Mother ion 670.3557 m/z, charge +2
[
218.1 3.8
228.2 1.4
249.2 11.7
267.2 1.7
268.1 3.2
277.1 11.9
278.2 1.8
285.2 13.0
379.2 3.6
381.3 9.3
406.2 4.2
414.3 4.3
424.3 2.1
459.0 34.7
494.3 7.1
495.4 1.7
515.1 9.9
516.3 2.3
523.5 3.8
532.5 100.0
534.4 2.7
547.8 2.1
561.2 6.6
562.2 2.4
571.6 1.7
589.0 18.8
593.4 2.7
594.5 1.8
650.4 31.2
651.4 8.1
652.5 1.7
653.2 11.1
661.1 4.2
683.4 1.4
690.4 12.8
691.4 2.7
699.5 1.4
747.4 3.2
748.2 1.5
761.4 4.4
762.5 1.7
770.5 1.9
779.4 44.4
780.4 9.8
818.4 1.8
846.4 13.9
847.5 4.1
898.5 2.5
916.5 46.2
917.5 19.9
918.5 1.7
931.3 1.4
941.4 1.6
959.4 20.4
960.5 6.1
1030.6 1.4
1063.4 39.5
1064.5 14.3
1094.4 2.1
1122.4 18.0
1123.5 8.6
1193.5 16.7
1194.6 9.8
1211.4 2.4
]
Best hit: YLFHEGVLYAK, 99%
Modified residues: none | Chemical formula: C66H94N14O16 | Calculated monoisotopic mass: 1338.6972 Da | Precursor mass error: -0.3 ppm | Intensity explained: 86% | Backbone bonds with an ion: 10 of 10 | Organism: Oryza sativa | Order taken from the database: none
Annotated peaks: 218.1 [y2], 249.2 [a2], 277.1 [b2], 381.3 [y3], 406.2 [b3-H2O], 424.3 [b3], 459.0 [y8²⁺], 494.3 [y4], 495.4 [y4 13C], 532.5 [y9²⁺], 561.2 [b4], 562.2 [b4 13C], 589.0 [y10²⁺], 593.4 [y5], 650.4 [y6], 651.4 [y6 13C], 690.4 [b5], 691.4 [b5 13C], 747.4 [b6], 761.4 [y7-H2O], 779.4 [y7], 780.4 [y7 13C], 846.4 [b7], 847.5 [b7 13C], 898.5 [y8-H2O], 916.5 [y8], 917.5 [y8 13C], 959.4 [b8], 960.5 [b8 13C], 1063.4 [y9], 1064.5 [y9 13C], 1122.4 [b9], 1123.5 [b9 13C], 1193.5 [b10], 1194.6 [b10 13C]

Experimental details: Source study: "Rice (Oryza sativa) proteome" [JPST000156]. Sample origin: Oryza sativa. Tryptic digests of cultured rice cell proteins, optionally fractionated by SCX or IEF; nanoLC-MS/MS on an LTQ Orbitrap hybrid ion trap-orbitrap. Digested with trypsin. Spectra from LTQ Orbitrap. Fragment masses are of low resolution, good to about 0.5 m/z.